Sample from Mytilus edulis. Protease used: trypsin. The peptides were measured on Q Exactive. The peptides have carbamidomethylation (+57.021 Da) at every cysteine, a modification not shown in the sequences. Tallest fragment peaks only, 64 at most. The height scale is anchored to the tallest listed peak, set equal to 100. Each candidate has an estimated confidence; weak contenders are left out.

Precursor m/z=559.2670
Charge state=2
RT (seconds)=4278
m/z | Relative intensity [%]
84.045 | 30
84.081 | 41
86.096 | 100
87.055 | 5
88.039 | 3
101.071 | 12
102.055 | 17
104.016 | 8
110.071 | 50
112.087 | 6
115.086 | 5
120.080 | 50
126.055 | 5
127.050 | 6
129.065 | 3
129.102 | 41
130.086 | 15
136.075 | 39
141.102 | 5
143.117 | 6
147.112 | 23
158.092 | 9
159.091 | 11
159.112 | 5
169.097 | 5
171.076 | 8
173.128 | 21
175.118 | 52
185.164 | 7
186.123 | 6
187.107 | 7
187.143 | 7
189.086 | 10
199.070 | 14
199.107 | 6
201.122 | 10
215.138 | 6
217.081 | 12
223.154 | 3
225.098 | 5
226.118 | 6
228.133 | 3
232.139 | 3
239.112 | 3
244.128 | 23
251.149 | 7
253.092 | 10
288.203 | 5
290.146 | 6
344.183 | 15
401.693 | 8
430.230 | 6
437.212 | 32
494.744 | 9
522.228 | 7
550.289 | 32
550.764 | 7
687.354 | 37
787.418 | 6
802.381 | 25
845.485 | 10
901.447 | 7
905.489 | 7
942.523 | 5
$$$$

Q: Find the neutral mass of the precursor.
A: It is 1116.519 Da, since (m/z − 1.00728) × 2 gives that value.

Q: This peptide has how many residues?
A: Peptide length = 9 residues.

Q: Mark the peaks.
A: {"175.12": "y1 +R", "290.15": "y2 +D", "437.21": "y3 +F", "687.35": "y5 +HL", "344.18": "y5^2", "802.38": "y6 +D", "401.69": "y6^2", "901.45": "y7 +V", "494.74": "y8^2 +S", "217.08": "b2 +ES", "158.09": "y1-NH3", "199.07": "b2-H2O", "102.06": "a1", "189.09": "a2", "159.11": "int(SV-CO)", "169.10": "int(SV-H2O)", "187.11": "int(SV)", "223.15": "int(HL-CO)", "225.10": "int(DH-CO)", "251.15": "int(HL)", "253.09": "int(DH)", "84.05": "immonium E-H2O", "86.10": "immonium L/I", "88.04": "immonium D", "110.07": "immonium H", "112.09": "immonium R-NH3", "120.08": "immonium F"}

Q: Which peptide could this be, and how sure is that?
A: ESVDHLFDR (confidence 99%)

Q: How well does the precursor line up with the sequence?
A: By calculation the m/z is 559.2673, which means an error of -0.5 ppm.